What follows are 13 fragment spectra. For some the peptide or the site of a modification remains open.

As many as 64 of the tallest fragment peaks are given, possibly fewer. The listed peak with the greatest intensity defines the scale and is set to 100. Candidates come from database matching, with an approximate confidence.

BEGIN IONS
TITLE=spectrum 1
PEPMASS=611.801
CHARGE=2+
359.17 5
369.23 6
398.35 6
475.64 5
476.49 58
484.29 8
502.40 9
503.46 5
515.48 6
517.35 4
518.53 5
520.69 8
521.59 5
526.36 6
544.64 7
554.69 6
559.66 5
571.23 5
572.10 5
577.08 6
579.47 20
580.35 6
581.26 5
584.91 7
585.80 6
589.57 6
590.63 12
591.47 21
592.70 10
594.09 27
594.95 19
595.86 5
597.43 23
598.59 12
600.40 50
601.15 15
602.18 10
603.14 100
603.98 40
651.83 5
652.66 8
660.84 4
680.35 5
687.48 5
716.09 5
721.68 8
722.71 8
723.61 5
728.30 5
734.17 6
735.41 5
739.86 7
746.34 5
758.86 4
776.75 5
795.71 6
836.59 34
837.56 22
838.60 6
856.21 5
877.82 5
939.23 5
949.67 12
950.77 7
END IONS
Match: DGTIDLPYNSK [about even, 45%]
Ion assignments: 369.23 [b(4)-H2O], 484.29 [b(5)-H2O], 502.40 [b(5)], 591.47 [y(5)-NH3], 597.43 [b(6)-H2O], 603.14 [precursor-H2O 2+], 721.68 [y(6)], 836.59 [y(7)], 837.56 [y(7) isotope], 949.67 [y(8)], 950.77 [y(8) isotope]

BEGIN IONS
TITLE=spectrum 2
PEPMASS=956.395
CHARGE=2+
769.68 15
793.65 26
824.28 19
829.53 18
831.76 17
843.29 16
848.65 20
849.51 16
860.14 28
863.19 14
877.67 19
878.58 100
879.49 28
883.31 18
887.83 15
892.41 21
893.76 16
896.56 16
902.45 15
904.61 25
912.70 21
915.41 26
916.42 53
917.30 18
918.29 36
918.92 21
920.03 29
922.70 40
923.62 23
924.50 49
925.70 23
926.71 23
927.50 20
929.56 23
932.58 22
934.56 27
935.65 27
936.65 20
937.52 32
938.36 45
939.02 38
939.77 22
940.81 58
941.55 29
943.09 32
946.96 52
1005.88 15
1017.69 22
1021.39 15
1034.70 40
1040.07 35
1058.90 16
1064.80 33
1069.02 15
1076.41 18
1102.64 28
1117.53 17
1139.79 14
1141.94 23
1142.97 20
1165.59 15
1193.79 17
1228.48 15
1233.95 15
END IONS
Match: unassigned

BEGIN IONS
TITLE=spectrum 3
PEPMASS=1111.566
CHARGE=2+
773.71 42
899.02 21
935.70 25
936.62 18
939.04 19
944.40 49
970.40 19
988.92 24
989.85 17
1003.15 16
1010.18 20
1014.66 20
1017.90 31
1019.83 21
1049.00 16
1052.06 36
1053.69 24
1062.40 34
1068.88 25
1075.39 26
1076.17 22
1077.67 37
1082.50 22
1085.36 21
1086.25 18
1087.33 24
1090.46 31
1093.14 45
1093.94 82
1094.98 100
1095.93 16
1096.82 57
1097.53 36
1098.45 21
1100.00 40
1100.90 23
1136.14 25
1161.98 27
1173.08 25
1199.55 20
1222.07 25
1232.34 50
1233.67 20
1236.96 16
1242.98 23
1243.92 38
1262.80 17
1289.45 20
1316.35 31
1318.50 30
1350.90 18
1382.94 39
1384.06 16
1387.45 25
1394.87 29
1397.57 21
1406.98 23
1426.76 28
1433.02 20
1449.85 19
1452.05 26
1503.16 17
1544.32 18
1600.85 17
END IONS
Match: (ac)-M(ox)PDGGGLSHIAGQARISAGGRR [less likely, 25%]
Ion assignments: 1053.69 [y(10)-H2O], 1199.55 [y(12)], 1449.85 [y(14)]

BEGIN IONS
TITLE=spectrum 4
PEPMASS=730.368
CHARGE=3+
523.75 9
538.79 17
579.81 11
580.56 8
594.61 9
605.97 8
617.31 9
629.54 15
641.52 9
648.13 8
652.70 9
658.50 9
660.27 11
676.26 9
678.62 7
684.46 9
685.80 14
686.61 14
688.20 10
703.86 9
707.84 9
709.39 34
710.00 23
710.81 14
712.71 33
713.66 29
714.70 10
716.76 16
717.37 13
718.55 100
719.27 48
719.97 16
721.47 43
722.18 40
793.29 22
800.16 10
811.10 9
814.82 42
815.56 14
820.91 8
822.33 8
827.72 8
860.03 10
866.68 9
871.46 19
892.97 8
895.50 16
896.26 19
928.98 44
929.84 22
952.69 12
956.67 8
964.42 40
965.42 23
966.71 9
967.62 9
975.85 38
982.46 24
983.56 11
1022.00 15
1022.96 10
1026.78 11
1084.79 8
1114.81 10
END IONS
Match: M(ox)DADLWALVLNPENPYRR [highly likely, 95%]
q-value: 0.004
Ion assignments: 579.81 [y(9) 2+], 629.54 [y(10) 2+], 678.62 [b(12) 2+], 685.80 [y(11) 2+], 721.47 [y(12) 2+], 800.16 [b(14) 2+], 814.82 [y(13) 2+], 928.98 [y(15) 2+], 964.42 [y(16) 2+]

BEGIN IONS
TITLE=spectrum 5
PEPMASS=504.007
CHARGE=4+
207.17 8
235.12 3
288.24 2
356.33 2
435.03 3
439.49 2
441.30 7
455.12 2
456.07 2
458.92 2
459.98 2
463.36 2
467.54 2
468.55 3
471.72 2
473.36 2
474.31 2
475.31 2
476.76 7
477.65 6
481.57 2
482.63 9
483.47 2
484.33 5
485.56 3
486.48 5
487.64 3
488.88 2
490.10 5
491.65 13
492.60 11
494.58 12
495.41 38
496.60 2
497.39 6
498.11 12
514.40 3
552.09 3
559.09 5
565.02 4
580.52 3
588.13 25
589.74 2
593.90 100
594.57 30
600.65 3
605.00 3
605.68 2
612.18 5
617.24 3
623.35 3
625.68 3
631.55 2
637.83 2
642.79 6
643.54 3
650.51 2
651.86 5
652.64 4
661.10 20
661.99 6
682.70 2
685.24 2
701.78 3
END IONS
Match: SFSQQHVHVHDVQSLHK [more likely than not, 65%]
Ion assignments: 235.12 [b(2)], 482.63 [y(8) 2+], 484.33 [y(4)], 593.90 [y(15) 3+], 594.57 [b(10) 2+]

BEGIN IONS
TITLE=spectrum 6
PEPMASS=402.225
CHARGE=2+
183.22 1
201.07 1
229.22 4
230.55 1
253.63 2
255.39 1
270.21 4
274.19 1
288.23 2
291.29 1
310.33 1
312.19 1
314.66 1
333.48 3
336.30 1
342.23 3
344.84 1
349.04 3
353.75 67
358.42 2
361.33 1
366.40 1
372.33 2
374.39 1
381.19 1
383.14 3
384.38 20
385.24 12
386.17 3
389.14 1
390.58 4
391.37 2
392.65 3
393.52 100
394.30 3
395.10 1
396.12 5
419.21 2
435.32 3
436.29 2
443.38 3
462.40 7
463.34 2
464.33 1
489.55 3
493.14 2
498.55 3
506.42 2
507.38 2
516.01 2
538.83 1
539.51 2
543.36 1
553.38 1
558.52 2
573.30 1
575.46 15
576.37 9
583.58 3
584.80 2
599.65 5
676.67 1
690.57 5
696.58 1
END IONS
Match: ISSPMLR [less likely, 30%]
Ion assignments: 393.52 [precursor-H2O 2+]

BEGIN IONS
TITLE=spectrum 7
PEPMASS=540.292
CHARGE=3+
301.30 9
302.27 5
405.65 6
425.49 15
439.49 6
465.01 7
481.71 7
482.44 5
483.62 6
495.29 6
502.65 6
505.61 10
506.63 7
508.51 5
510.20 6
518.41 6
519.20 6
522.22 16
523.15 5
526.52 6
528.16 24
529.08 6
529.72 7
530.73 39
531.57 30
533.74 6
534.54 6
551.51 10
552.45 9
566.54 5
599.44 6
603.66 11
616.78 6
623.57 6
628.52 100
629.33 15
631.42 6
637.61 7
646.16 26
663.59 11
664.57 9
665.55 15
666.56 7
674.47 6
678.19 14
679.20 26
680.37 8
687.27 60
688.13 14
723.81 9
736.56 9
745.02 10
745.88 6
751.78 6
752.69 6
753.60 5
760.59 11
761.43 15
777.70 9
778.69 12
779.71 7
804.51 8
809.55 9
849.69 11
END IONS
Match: none found

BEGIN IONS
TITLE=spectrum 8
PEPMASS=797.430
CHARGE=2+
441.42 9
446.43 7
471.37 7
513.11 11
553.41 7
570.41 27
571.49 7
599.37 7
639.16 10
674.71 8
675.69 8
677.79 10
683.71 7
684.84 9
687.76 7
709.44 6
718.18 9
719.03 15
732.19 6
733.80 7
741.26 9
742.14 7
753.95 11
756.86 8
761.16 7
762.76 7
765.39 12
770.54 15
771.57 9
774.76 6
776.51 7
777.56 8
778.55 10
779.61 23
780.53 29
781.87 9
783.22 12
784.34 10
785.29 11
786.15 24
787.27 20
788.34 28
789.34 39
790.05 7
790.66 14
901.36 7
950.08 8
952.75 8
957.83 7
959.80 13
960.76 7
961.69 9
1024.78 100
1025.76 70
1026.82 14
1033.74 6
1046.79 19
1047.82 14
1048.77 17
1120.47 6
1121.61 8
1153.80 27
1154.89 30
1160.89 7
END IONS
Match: unidentified

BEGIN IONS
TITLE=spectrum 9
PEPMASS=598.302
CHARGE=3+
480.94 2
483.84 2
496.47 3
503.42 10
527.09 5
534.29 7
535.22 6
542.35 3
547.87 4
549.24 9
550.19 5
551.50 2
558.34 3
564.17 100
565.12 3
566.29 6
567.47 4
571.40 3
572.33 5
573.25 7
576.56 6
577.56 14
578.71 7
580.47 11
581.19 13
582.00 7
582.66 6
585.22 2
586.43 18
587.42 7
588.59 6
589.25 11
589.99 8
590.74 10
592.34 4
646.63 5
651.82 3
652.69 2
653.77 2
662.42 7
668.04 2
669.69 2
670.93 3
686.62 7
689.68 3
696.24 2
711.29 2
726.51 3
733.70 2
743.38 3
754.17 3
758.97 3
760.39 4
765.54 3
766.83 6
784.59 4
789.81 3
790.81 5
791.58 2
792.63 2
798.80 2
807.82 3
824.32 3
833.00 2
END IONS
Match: unknown

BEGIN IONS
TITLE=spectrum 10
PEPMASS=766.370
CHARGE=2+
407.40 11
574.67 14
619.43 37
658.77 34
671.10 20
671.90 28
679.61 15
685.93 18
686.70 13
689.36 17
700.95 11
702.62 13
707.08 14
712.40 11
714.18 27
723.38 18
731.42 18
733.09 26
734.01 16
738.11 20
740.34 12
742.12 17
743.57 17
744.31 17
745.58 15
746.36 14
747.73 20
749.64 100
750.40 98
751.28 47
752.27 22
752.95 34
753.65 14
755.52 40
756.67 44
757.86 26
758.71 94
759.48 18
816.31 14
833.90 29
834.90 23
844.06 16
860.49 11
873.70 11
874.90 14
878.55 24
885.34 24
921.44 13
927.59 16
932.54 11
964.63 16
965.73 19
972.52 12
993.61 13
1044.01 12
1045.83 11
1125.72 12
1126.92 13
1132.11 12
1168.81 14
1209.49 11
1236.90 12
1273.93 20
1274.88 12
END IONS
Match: not identified

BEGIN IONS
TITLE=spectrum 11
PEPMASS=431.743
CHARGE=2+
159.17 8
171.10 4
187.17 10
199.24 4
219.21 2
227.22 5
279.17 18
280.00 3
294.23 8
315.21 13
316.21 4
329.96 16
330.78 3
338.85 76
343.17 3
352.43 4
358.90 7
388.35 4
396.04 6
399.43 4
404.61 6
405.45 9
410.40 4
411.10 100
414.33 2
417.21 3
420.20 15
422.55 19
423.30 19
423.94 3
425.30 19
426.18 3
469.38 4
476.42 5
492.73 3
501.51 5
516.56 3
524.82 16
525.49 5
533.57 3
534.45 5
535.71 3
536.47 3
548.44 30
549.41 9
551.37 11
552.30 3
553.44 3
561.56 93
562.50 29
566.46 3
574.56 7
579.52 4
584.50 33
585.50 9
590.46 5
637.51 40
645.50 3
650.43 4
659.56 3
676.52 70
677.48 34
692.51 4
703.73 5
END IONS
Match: none found

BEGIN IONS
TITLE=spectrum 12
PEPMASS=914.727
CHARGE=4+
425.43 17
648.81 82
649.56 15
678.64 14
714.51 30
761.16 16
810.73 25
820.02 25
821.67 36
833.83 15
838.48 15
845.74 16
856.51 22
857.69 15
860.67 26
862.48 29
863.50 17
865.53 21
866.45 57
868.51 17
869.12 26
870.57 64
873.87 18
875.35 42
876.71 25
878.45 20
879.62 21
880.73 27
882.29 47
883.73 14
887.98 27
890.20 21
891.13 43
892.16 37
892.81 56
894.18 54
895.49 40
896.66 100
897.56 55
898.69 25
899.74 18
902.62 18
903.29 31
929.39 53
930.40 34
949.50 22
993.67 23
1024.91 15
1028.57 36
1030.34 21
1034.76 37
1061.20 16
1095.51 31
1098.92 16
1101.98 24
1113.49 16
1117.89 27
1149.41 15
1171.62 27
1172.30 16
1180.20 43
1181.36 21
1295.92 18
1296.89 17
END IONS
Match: unidentified

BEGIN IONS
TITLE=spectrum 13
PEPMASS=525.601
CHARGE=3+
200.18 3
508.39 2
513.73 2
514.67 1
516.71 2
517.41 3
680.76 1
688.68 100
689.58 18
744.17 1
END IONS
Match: unknown

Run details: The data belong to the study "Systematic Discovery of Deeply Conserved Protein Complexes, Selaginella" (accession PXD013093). The sample material stems from Selaginella moellendorffii. Cleaved with trypsin. Data were collected on Orbitrap Fusion Lumos. Fragment tolerance: 0.5 m/z.